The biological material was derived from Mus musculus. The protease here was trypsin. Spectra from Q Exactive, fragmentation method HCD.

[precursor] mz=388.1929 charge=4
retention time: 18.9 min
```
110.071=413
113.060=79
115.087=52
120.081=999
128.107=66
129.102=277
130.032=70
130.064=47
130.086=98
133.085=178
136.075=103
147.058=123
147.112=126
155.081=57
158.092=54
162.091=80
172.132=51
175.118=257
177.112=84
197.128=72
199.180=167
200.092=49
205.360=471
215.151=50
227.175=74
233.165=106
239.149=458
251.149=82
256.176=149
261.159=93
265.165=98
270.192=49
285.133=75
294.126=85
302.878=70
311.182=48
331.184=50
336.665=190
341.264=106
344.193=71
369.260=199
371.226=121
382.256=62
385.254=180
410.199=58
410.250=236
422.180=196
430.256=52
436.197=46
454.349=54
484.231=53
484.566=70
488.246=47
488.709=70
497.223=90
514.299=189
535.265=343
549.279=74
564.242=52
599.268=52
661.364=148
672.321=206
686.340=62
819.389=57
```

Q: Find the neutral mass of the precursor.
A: 1548.742 Da, found by subtracting 1.00728 from the m/z and multiplying the difference by 4.

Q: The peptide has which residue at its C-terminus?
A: Arginine (R)

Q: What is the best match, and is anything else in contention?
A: VRPGFC[Propionamide]FHLC[Carbamidomethyl]SR
Certainty: strong, 90%

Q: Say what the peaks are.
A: 175.118 (y1), 422.180 (y3), 535.265 (y4), 672.321 (y5), 336.665 (y5^2), 819.389 (y6), 410.199 (y6^2), 497.223 (y7^2), 599.268 (y9^2), 484.231 (y11^3), 256.176 (b2), 410.250 (b4), 158.092 (y1-17), 488.709 (y7-17^2), 239.149 (b2-17), 120.081 (b2-17^2), 382.256 (a4), 155.081 (PG internal), 251.149 (HL internal), 285.133 (FH internal), 311.182 (RPG internal), 110.071 (immonium H), 484.566 (y11^3 13C)

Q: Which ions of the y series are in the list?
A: y1, y3, y4, y5, y6, y7, y9 and y11.

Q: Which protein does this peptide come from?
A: ATP-dependent RNA helicase A (Dhx9, O70133), residues 770 to 781.